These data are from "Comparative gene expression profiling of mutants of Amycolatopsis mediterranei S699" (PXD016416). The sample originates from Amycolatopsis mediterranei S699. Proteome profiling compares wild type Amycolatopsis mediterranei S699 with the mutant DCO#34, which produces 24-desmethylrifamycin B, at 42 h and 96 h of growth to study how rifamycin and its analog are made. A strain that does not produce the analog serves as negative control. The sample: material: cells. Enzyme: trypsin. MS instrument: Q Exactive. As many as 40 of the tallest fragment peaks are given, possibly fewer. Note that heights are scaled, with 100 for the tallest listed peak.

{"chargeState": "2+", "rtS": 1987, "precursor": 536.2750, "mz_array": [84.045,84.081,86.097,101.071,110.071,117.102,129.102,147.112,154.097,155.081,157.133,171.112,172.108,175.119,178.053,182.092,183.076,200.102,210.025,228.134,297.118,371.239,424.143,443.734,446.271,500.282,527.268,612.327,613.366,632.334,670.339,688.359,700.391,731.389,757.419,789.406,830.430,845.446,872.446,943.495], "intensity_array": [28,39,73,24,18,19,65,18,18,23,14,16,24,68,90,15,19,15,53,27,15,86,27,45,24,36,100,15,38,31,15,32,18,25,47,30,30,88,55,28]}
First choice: QADGSLEPVR
Confidence in the match: almost certain
Other contenders: none
Elemental formula: C44H74N14O17; Calculated mass: 1070.5356 Da; Precursor error: -0.2 ppm; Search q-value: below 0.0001; Protein's organism: Amycolatopsis mediterranei; Order not fixed by the main ion series: Q1-A2, P8-V9
What each peak is:
| m/z | ion |
|---|---|
| 175.119 | y1 |
| 371.239 | y3 |
| 500.282 | y4 |
| 613.366 | y5 |
| 700.391 | y6 |
| 757.419 | y7 |
| 872.446 | y8 |
| 200.102 | b2 |
| 182.092 | b2-H2O |
| 183.076 | b2-NH3 |
| 297.118 | b3-H2O |
| 101.071 | a1 |
| 172.108 | a2 |
| 527.268 | precursor-H2O++ |
| 84.045 | Imm-E-H2O |
| 86.097 | Imm-L/I |